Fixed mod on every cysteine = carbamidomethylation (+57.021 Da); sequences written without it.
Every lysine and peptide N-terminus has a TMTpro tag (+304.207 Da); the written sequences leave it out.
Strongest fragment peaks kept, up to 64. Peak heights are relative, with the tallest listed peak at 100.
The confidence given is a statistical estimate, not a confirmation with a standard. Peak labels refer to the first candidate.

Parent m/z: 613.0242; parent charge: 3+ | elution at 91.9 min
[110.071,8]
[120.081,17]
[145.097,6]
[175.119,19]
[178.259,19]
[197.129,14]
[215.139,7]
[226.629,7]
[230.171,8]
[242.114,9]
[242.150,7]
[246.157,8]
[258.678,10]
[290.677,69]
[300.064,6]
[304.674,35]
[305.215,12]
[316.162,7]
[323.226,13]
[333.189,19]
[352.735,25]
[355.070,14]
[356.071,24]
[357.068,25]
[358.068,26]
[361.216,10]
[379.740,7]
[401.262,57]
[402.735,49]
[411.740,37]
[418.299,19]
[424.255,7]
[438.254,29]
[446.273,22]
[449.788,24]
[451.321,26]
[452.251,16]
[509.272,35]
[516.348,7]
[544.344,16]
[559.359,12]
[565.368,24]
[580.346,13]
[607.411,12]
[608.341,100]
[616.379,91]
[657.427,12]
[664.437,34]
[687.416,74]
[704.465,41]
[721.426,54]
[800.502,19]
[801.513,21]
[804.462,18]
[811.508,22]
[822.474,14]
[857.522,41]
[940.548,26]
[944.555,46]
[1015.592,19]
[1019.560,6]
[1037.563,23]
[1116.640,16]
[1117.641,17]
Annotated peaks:
175.12 y1
246.16 y2
333.19 y3
446.27 y4
559.36 y5
616.38 y6
687.42 y7
800.50 y8
857.52 y9
944.56 y10
1015.59 y11
1116.64 y12
452.25 b1
509.27 b2
608.34 b3
721.43 b4
822.47 b5
1037.56 b8
316.16 y3-NH3
544.34 b3-CH4SO
657.43 b4-CH4SO
804.46 b5-H2O
1019.56 b8-H2O
424.26 a1
580.35 a3
197.13 internal IT-H2O
215.14 internal IT
242.15 internal GLA
305.22 tag ion
1117.64 y12 13C
Possible peptides:
- M(+15.99)GVITASGLAGLLSAR | 0.99
Modified residues: oxidation on M1 | Molecular formula: C73[13C]7H142N20[15N]2O24S | Calculated mass: 1836.0464 Da | Precursor error: +2.4 ppm | Intensity explained: 50% | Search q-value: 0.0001 | Species: Mus musculus | Neutral mass: 1836.051 Da | Stretches of unproven order: none
Another precursor seems to contribute: IFVFEPPPGVK (3+), giving y1 451.32, b2 565.37, y3 607.41, b3 664.44, y4 704.47, y5 801.51, b4 811.51, b5 940.55

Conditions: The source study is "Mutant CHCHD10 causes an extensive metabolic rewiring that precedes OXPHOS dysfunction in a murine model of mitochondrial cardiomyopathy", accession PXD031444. The sample originates from Mus musculus. Experimental condition: material: heart. The peptides result from digestion with trypsin. Instrument used: Orbitrap Fusion Lumos. Fragmentation used: HCD.